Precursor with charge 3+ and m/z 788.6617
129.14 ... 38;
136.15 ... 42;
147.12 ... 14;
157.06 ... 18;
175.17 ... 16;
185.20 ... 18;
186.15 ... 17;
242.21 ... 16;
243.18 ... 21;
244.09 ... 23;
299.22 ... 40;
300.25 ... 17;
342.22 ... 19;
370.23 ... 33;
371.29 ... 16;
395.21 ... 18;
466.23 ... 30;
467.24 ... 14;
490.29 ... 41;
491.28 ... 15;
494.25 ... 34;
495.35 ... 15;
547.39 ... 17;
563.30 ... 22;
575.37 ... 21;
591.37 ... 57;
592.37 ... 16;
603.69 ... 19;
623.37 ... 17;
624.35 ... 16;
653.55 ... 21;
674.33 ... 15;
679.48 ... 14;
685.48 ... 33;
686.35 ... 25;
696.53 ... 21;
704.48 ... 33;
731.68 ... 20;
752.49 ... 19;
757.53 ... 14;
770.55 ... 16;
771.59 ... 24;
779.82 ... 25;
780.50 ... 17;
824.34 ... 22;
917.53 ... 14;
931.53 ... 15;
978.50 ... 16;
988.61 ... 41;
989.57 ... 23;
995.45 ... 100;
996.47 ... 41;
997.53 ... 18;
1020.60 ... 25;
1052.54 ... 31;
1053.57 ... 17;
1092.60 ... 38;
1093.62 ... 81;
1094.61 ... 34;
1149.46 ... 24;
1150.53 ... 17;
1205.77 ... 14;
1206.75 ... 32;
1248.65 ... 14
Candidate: C(pyrocam)HGGVSQDGNPGYGGSM(ox)LTGGSGGR
Confidence: likely, 70%
Labelled peaks: b10 or y11 995.45; y7 591.37; immonium Y 136.15; y6 490.29; b11 1092.60; b5 494.25; y8 704.48; b14++ or y15++ 685.48; y12 1052.54; a5 466.23; b12 1149.46; b6-H2O 563.30; b8 824.34; b12++ 575.37; b4 395.21; b12 13C 1150.53; y12 13C 1053.57; y1 175.17; y7 13C 592.37; y11-NH3 or b10-NH3 978.50; y6 13C 491.28; b5 13C 495.35; b16++ 757.53

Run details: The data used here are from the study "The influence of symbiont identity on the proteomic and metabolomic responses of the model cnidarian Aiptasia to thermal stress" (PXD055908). Sample source (organism): Exaiptasia diaphana. Sample conditions: material: host tissue fraction (symbionts removed). Enzyme: trypsin. Instrument used: Orbitrap Fusion Lumos. Fragmentation used: HCD. Fragments were measured at unit resolution, so match them within 0.5 m/z.